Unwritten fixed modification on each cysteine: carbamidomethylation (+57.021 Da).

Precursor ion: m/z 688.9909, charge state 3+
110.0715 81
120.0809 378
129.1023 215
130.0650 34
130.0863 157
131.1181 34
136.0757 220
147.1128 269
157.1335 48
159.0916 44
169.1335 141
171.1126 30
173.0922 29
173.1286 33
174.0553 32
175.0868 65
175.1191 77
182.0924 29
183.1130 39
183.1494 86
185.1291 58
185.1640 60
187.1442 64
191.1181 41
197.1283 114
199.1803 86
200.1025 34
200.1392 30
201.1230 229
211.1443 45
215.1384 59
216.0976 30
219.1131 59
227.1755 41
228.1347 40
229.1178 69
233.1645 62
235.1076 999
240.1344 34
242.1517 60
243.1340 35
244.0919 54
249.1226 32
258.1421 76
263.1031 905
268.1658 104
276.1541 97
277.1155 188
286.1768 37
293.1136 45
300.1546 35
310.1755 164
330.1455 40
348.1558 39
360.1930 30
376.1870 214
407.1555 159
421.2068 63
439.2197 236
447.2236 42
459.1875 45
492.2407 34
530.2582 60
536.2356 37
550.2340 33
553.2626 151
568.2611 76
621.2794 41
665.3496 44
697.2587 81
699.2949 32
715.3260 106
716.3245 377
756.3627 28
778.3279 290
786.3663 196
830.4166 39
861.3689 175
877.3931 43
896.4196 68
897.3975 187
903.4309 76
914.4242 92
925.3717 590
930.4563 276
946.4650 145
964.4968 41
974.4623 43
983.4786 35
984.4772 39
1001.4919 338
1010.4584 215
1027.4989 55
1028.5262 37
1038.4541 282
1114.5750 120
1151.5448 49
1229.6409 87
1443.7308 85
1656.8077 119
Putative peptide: DLDRYDM[+15.9949]ILQAFEYEK, 0.99
Chemical formula: C92H137N21O31S; Precursor error: -0.1 ppm; Explained intensity: 39%; Backbone bonds with an ion: 11 of 15; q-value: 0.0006
Annotated peaks: y(1) (147.1128), y(2) (276.1541), y(3) (439.2197), y(4) (568.2611), y(5) (715.3260), y(6) (786.3663), y(7) (914.4242), y(8) (1027.4989), b(2) (229.1178), b(6) (778.3279), b(7) (925.3717), b(8) (1038.4541), b(9) (1151.5448), y(1)-H2O (129.1023), y(1)-NH3 (130.0863), y(2)-H2O (258.1421), y(3)-H2O (421.2068), y(7)-H2O (896.4196), y(7)-NH3 (897.3975), b(7)-CH4SO (861.3689), b(8)-CH4SO (974.4623), a(2) (201.1230), a(8) (1010.4584), internal AFE-H2O (330.1455), internal AFE (348.1558), immonium F (120.0809), immonium Y (136.0757)

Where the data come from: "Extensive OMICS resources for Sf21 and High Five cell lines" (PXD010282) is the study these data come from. Species in the dataset: Spodoptera frugiperda and Trichoplusia ni. Conditions of this sample: strain: Sf21; material: cells; extract: tryptic peptides, high pH reversed-phase prefractionated; method: MaxQuant Andromeda peak list, HCD FTMS. The enzyme used for digestion was trypsin. Where isotope peaks gave a fragment's charge, it was converted to its singly charged m/z.